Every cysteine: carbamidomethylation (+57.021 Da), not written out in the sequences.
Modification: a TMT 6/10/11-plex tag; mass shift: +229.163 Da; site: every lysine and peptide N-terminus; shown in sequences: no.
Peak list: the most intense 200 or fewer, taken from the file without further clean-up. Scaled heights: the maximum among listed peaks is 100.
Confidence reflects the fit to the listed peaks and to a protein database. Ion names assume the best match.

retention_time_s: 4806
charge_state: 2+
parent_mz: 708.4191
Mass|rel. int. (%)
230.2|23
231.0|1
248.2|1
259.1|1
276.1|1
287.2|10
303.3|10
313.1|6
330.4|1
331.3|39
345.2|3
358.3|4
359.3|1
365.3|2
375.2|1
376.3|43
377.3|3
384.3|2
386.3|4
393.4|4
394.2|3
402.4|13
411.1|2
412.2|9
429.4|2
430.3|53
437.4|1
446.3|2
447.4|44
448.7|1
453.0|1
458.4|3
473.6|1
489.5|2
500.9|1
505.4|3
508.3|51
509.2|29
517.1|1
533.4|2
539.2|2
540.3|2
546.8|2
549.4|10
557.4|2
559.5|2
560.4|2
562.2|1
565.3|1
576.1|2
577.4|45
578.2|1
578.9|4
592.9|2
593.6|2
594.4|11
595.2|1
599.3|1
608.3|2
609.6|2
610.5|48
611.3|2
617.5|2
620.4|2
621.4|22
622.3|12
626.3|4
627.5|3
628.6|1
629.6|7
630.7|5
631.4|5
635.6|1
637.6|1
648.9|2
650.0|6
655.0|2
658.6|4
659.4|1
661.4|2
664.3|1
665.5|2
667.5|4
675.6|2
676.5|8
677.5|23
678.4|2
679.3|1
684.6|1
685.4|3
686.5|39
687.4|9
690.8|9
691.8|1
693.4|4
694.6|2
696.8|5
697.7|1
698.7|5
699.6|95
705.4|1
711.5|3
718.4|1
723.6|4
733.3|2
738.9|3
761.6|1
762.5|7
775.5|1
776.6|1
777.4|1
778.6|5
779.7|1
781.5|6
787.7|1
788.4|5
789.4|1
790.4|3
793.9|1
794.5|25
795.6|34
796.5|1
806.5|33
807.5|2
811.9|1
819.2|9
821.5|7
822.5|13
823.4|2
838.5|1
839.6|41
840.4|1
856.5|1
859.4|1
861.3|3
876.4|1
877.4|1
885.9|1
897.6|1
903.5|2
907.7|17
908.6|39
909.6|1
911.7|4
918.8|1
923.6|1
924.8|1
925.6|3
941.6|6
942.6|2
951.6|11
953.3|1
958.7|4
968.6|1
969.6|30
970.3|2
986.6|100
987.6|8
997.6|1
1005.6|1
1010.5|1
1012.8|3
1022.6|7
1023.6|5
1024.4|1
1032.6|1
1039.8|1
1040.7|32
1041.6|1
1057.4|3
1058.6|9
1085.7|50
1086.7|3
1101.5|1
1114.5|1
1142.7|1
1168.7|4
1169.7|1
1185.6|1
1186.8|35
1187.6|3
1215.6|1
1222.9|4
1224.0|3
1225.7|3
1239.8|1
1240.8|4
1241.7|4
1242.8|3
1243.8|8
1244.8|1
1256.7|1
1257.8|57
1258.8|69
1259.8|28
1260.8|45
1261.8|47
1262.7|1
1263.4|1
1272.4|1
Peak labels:
mz,ion
376.3,y1 +K
447.4,y2 +A
610.5,y3 +Y
711.5,y4 +T
839.6,y5 +Q
986.6,y6 +F
1085.7,y7 +V
331.3,b1 +T
430.3,b2 +V
577.4,b3 +F
806.5,b5 +QT
969.6,b6 +Y
1040.7,b7 +A
358.3,y1-H2O
429.4,y2-H2O
693.4,y4-H2O
821.5,y5-H2O
822.5,y5-NH3
412.2,b2-H2O
788.4,b5-H2O
951.6,b6-H2O
1022.6,b7-H2O
303.3,a1
402.4,a2
549.4,a3
677.5,a4
941.6,a6
699.6,parent-H2O²⁺
377.3,y1+i
611.3,y3+i
694.6,y4-H2O+i
789.4,b5-H2O+i
807.5,b5+i
823.4,y5-NH3+i
840.4,y5+i
987.6,y6+i
1041.6,b7+i
1086.7,y7+i
ID: TVFQTYAK
Assignment confidence: near certain
Mods: only the fixed ones
Molecular formula: C61[13C]8H108N12[15N]2O17
Mass error: +0.7 ppm
Bonds covered: 7 of 7
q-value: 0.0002
Taxon: Homo sapiens

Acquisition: Species: Homo sapiens. The sample: run type: fraction series; strain: Jurkat; material: cells; health: T-cell acute lymphoblastic leukemia cell line; time: 4 hours; tmt channels: vehicle (DMSO) x3, ALV1 1 µM, ALV2 1 µM; fraction: 15. Proteolytic enzyme: trypsin. Mass spectrometer: Orbitrap Fusion Lumos. Fragmentation method: CID. Fragment tolerance: 0.5 m/z.